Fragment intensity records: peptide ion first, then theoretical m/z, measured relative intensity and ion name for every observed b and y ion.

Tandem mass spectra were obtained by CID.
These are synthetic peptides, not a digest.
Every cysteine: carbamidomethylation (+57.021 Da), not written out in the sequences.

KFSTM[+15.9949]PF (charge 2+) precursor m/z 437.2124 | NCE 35
745.323 (Intensität 2) <y6>
708.339 (Intensität 2) <b6>
611.286 (Intensität 93) <b5>
598.254 (Intensität 5) <y5>
511.222 (Intensität 3) <y4>
464.250 (Intensität 4) <b4>
410.174 (Intensität 5) <y3>
363.203 (Intensität 4) <b3>
354.673 (Intensität 5) <b6^2>
306.147 (Intensität 2) <b5^2>
276.171 (Intensität 5) <b2>
263.139 (Intensität 100) <y2>
166.086 (Intensität 4) <y1>

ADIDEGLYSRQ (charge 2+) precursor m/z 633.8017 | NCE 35
1120.527 (Intensität 47) <b10>
1080.532 (Intensität 4) <y9>
967.448 (Intensität 28) <y8>
964.426 (Intensität 10) <b9>
877.394 (Intensität 37) <b8>
852.421 (Intensität 23) <y7>
723.378 (Intensität 58) <y6>
714.330 (Intensität 51) <b7>
666.357 (Intensität 14) <y5>
601.246 (Intensität 18) <b6>
598.283 (Intensität 1) <y10^2>
560.767 (Intensität 15) <b10^2>
553.273 (Intensität 100) <y4>
544.225 (Intensität 26) <b5>
540.770 (Intensität 27) <y9^2>
415.182 (Intensität 18) <b4>
390.210 (Intensität 64) <y3>
303.178 (Intensität 14) <y2>
300.155 (Intensität 5) <b3>
187.071 (Intensität 1) <b2>

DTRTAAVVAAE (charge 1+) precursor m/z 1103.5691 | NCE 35
988.542 (Intensität 100) <y10>
956.516 (Intensität 6) <b10>
887.495 (Intensität 2) <y9>
885.479 (Intensität 3) <b9>
814.442 (Intensität 1) <b8>
715.373 (Intensität 2) <b7>

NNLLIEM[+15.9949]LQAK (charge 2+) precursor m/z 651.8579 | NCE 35
1156.603 (Intensität 15) <b10>
1085.566 (Intensität 20) <b9>
1074.623 (Intensität 20) <y9>
961.539 (Intensität 74) <y8>
957.507 (Intensität 10) <b8>
848.455 (Intensität 100) <y7>
844.423 (Intensität 7) <b7>
735.371 (Intensität 76) <y6>
697.388 (Intensität 7) <b6>
606.328 (Intensität 20) <y5>
594.836 (Intensität 4) <y10^2>
568.345 (Intensität 31) <b5>
537.815 (Intensität 8) <y9^2>
481.273 (Intensität 1) <y8^2>
459.293 (Intensität 11) <y4>
455.261 (Intensität 41) <b4>
346.208 (Intensität 12) <y3>
342.177 (Intensität 64) <b3>
229.093 (Intensität 19) <b2>
218.150 (Intensität 9) <y2>

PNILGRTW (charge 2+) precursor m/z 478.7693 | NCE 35
859.478 (Intensität 13) <y7>
752.441 (Intensität 13) <b7>
745.436 (Intensität 54) <y6>
651.394 (Intensität 9) <b6>
632.352 (Intensität 100) <y5>
519.267 (Intensität 95) <y4>
495.293 (Intensität 2) <b5>
462.246 (Intensität 11) <y3>
438.271 (Intensität 25) <b4>
430.243 (Intensität 8) <y7^2>
376.724 (Intensität 9) <b7^2>
373.221 (Intensität 2) <y6^2>
326.200 (Intensität 9) <b6^2>
325.187 (Intensität 57) <b3>
316.679 (Intensität 7) <y5^2>
306.145 (Intensität 6) <y2>
260.137 (Intensität 2) <y4^2>
212.103 (Intensität 66) <b2>
205.097 (Intensität 19) <y1>

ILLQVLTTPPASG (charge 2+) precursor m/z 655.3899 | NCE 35
1147.708 (Intensität 9) <b11>
979.619 (Intensität 2) <b9>
970.520 (Intensität 3) <y10>
882.566 (Intensität 64) <b8>
842.462 (Intensität 6) <y9>
781.518 (Intensität 27) <b7>
743.393 (Intensität 32) <y8>
680.471 (Intensität 21) <b6>
630.309 (Intensität 23) <y7>
567.386 (Intensität 42) <b5>
529.262 (Intensität 37) <y6>
468.318 (Intensität 4) <b4>
428.214 (Intensität 100) <y5>
340.259 (Intensität 6) <b3>
331.161 (Intensität 1) <y4>
227.175 (Intensität 2) <b2>

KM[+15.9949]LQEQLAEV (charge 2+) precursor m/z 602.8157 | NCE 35
1087.545 (Intensität 3) <b9>
958.503 (Intensität 41) <b8>
929.494 (Intensität 1) <y8>
887.466 (Intensität 19) <b7>
816.410 (Intensität 2) <y7>
774.381 (Intensität 8) <b6>
688.351 (Intensität 3) <y6>
646.323 (Intensität 7) <b5>
559.309 (Intensität 4) <y5>
544.276 (Intensität 100) <b9^2>
517.280 (Intensität 9) <b4>
479.755 (Intensität 14) <b8^2>
444.236 (Intensität 4) <b7^2>
431.250 (Intensität 3) <y4>
389.222 (Intensität 5) <b3>
318.166 (Intensität 5) <y3>
247.129 (Intensität 10) <y2>

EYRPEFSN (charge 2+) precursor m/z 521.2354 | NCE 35
912.421 (Intensität 4) <y7>
909.410 (Intensität 63) <b7>
822.378 (Intensität 51) <b6>
749.358 (Intensität 22) <y6>
675.310 (Intensität 24) <b5>
593.257 (Intensität 88) <y5>
456.714 (Intensität 8) <y7^2>
455.209 (Intensität 16) <b7^2>
449.214 (Intensität 78) <b3>
375.182 (Intensität 16) <y6^2>
367.161 (Intensität 65) <y3>
338.158 (Intensität 2) <b5^2>
293.113 (Intensität 6) <b2>
220.093 (Intensität 100) <y2>

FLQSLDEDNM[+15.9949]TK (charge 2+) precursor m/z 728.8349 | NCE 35
1310.557 (Intensität 3) <b11>
1209.509 (Intensität 3) <b10>
1196.510 (Intensität 13) <y10>
1068.451 (Intensität 62) <y9>
1062.474 (Intensität 2) <b9>
981.419 (Intensität 22) <y8>
948.431 (Intensität 6) <b8>
868.335 (Intensität 100) <y7>
833.404 (Intensität 5) <b7>
753.308 (Intensität 22) <y6>
704.361 (Intensität 10) <b6>
624.266 (Intensität 19) <y5>
598.759 (Intensität 48) <y10^2>
589.334 (Intensität 44) <b5>
509.239 (Intensität 12) <y4>
491.213 (Intensität 2) <y8^2>
476.250 (Intensität 5) <b4>
395.196 (Intensität 3) <y3>
389.218 (Intensität 12) <b3>
261.160 (Intensität 7) <b2>
248.160 (Intensität 3) <y2>

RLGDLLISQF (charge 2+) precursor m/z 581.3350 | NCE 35
996.584 (Intensität 14) <b9>
868.525 (Intensität 14) <b8>
781.493 (Intensität 100) <b7>
720.429 (Intensität 2) <y6>
668.409 (Intensität 32) <b6>
607.345 (Intensität 3) <y5>
555.325 (Intensität 7) <b5>
498.795 (Intensität 21) <b9^2>
494.261 (Intensität 11) <y4>
442.241 (Intensität 4) <b4>
434.766 (Intensität 8) <b8^2>
391.250 (Intensität 13) <b7^2>
381.177 (Intensität 34) <y3>
334.708 (Intensität 1) <b6^2>
294.145 (Intensität 6) <y2>
166.086 (Intensität 1) <y1>

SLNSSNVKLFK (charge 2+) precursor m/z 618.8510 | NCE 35
1090.589 (Intensität 16) <b10>
1036.579 (Intensität 37) <y9>
943.521 (Intensität 16) <b9>
922.536 (Intensität 31) <y8>
835.504 (Intensität 27) <y7>
830.437 (Intensität 2) <b8>
748.472 (Intensität 13) <y6>
702.342 (Intensität 7) <b7>
634.429 (Intensität 5) <y5>
603.273 (Intensität 3) <b6>
575.335 (Intensität 12) <y10^2>
535.360 (Intensität 14) <y4>
518.793 (Intensität 100) <y9^2>
472.264 (Intensität 2) <b9^2>
461.771 (Intensität 7) <y8^2>
418.255 (Intensität 2) <y7^2>
407.265 (Intensität 17) <y3>
402.198 (Intensität 3) <b4>
315.166 (Intensität 2) <b3>
294.181 (Intensität 14) <y2>
201.123 (Intensität 6) <b2>